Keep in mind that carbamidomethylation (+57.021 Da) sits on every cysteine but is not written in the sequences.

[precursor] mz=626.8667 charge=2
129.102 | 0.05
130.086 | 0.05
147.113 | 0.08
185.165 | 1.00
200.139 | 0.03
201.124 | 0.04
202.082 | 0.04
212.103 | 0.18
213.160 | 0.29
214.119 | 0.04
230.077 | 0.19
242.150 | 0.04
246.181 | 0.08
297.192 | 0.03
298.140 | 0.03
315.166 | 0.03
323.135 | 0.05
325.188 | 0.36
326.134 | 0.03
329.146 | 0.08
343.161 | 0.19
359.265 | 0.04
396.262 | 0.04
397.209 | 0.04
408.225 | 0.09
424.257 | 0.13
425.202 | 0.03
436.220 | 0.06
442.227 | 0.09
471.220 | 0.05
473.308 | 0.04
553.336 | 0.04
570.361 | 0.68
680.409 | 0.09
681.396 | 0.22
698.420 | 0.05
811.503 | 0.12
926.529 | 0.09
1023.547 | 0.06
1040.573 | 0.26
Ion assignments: 147.113 y1 | 246.181 y2 | 359.265 y3 | 473.308 y4 | 570.361 y5 | 698.420 y6 | 811.503 y7 | 926.529 y8 | 1040.573 y9 | 213.160 b2 | 442.227 b4 | 129.102 y1-H2O | 130.086 y1-NH3 | 553.336 y5-NH3 | 681.396 y6-NH3 | 1023.547 y9-NH3 | 425.202 b4-NH3 | 185.165 a2 | 202.082 int. ND-CO | 212.103 int. PN | 214.119 int. VN | 230.077 int. ND | 242.150 int. IQ | 325.188 int. PNI | 329.146 int. VND | 343.161 int. NDI | 424.257 int. PNIV | 471.220 int. NDIQ
Best candidate: LVNDIQPNIVK (confident)
PTMs: none
Formula: C56H97N15O17
Calculated monoisotopic mass: 1251.7187 Da
Precursor error: +0.1 ppm
Explained intensity: 89%
Bonds covered: 9 of 10
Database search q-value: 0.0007
Protein match: Transgelin (LOC118264164, A0A2H1VJF7)
Measured neutral mass: 1251.719 Da
Residues whose order the peaks leave open: L1-V2

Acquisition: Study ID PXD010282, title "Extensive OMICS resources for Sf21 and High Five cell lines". The study covers Spodoptera frugiperda and Trichoplusia ni. Recorded for this sample: strain: Sf21; material: cells; extract: tryptic peptides, high pH reversed-phase prefractionated; method: MaxQuant Andromeda peak list, HCD FTMS. Digestion of the proteins employed trypsin. Peaks come from MaxQuant's processed lists, in which most multiply charged fragments are given as 1+.